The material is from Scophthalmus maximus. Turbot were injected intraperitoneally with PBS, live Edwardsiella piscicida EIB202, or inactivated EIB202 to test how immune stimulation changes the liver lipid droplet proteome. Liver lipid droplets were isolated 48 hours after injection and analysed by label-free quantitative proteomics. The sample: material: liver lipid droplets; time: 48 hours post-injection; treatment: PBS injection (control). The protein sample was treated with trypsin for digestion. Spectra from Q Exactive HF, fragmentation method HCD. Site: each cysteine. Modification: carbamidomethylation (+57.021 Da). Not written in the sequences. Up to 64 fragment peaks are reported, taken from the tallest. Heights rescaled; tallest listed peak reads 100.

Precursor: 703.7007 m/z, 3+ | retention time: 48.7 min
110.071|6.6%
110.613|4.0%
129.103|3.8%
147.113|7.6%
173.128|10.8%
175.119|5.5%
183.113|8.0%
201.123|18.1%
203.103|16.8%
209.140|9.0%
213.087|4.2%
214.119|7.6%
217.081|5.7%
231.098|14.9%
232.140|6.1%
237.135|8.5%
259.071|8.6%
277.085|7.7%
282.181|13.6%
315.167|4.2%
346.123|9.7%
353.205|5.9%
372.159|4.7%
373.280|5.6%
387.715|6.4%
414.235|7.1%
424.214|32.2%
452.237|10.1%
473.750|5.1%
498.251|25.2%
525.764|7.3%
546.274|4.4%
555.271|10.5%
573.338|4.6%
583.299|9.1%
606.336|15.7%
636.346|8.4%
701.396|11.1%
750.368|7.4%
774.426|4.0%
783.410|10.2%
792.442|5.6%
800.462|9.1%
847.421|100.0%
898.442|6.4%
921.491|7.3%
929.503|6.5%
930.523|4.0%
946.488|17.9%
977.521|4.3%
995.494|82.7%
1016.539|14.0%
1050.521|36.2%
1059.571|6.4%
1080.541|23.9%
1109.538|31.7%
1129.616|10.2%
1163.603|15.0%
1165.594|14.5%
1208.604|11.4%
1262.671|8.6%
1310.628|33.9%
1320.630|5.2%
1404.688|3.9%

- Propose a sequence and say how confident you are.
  {"HVLGGAAVSEEIVPGFHFSR": "99%"}

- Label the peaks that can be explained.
  175.119 is y1, 546.274 is y4, 750.368 is y6, 847.421 is y7, 424.214 is y7 2+, 946.488 is y8, 473.750 is y8 2+, 1059.571 is y9, 1404.688 is y12, 237.135 is b2, 606.336 is b7, 353.205 is b8 2+, 792.442 is b9, 1050.521 is b11, 525.764 is b11 2+, 1163.603 is b12, 1262.671 is b13, 977.521 is y19-H2O 2+, 774.426 is b9-H2O, 387.715 is b9-H2O 2+, 452.237 is b10-H2O 2+, 209.140 is a2, 346.123 is internal SEE, 110.071 is immonium H
Probably mixed in: EM[Oxidation]LSEVQDLLGR/2 at m/z 703.35, with 232.140 is y2, 277.085 is b2, 573.338 is y5, 701.396 is y6, 800.462 is y7, 929.503 is y8, 1016.539 is y9, 1129.616 is y10